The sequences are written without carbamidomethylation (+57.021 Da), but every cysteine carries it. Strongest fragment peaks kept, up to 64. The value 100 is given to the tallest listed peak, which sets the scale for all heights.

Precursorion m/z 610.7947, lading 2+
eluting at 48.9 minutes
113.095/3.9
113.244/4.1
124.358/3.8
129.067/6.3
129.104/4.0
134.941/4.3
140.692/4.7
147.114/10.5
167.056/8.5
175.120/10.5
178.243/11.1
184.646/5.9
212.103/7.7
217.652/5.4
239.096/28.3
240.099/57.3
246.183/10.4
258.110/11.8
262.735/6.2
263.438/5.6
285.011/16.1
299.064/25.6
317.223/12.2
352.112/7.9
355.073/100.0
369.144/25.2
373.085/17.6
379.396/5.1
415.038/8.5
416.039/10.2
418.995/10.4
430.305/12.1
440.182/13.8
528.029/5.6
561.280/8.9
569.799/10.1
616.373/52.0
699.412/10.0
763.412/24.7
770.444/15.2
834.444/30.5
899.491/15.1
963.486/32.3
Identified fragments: 240.099: b2-H2O, 616.373: y6, 963.486: y9, 834.444: y8, 369.144: b3-H2O, 763.412: y7, 770.444: y8-CH4SO, 899.491: y9-CH4SO, 440.182: b4-H2O, 317.223: y3, 430.305: y4, 258.110: b2, 147.114: y1, 246.183: y2, 699.412: y7-CH4SO, 129.104: y1-H2O
Best match: EQEAM[+15.9949]GELAVK [confident, 99%]
Chemical formula: C50H85N13O20S
Calculated monoisotopic mass: 1219.5755 Da
Precursor mass error: -0.5 ppm
Intensity explained: 50%
From protein: Myosin-3 (myo-3, P12844)
Position in protein: 858-868
Precursor neutral mass: 1219.575 Da

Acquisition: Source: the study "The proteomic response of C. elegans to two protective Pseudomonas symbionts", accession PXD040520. The sample originates from Caenorhabditis elegans. The study asks how two protective Pseudomonas isolates from the natural C. elegans microbiota change the host proteome. Wild-type worms were raised on peptone-free medium plates with lawns of P. lurida MYb11, P. fluorescens MYb115 or the control E. coli OP50, and were harvested as young adults, with four biological replicates per diet. Conditions of this sample: material: whole body; genotype: wild type; treatment: Pseudomonas lurida MYb11; time: 12 h post L4 (young adult); medium: peptone-free medium plates. Cleaved with trypsin. Setup: Orbitrap Fusion Lumos, HCD.